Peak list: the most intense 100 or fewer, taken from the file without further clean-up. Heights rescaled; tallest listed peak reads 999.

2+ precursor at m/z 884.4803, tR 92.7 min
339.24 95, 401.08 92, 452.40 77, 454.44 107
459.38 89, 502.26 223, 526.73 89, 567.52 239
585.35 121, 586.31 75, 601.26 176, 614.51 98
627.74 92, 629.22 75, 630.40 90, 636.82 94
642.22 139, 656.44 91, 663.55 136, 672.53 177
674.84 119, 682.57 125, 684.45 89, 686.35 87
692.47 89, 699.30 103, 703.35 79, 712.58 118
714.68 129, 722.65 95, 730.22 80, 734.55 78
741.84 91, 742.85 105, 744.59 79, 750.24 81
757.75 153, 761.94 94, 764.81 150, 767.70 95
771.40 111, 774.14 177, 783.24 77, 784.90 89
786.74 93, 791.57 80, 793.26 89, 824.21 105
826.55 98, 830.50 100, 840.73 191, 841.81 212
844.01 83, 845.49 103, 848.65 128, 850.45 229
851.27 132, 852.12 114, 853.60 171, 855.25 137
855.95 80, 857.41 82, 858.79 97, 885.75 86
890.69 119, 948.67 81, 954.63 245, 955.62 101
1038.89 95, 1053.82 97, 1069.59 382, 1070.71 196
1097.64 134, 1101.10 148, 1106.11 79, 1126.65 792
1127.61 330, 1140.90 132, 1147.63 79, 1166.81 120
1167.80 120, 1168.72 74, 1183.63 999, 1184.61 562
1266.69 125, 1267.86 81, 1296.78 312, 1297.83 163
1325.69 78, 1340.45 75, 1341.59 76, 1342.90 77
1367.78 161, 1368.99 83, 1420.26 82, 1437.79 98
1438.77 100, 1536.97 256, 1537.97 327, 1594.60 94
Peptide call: DSVVALGGPNWAVK(carb)VGR
P(correct): 0.90
PTMs: carbamylation on K14 | Elemental formula: C78H126N24O23 | Monoisotopic mass: 1766.9428 Da | Matched intensity: 40% | Backbone bonds with an ion: 10 of 16
Annotated peaks:
- 1183.63: y(11)
- 1126.65: y(10)
- 1184.61: y(11) 13C
- 1069.59: y(9)
- 1127.61: y(10) 13C
- 1296.78: y(12)
- 1536.97: b(15)
- 502.26: y(4)
- 1070.71: y(9) 13C
- 672.53: y(6)
- 601.26: y(5)
- 1297.83: y(12) 13C
- 1367.78: y(13)
- 642.22: b(7)
- 1266.69: b(13)
- 585.35: b(6)
- 699.30: b(8)
- 1438.77: b(14) 13C
- 1437.79: b(14)
- 401.08: b(4)
- 684.45: y(13)++
- 1267.86: b(13) 13C

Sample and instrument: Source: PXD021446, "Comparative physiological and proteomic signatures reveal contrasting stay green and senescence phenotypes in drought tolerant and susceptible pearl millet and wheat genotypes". Organisms in this study: Triticum aestivum and [Pennisetum] glaucum subsp. monodii. Recorded for this sample: extract: total protein, SDS-PAGE pre-fractionated, in-gel tryptic digest. Protein cleavage by trypsin. Run on LTQ Orbitrap Elite, fragmented with CID. The fragment scans are low resolution (about ±0.5 m/z).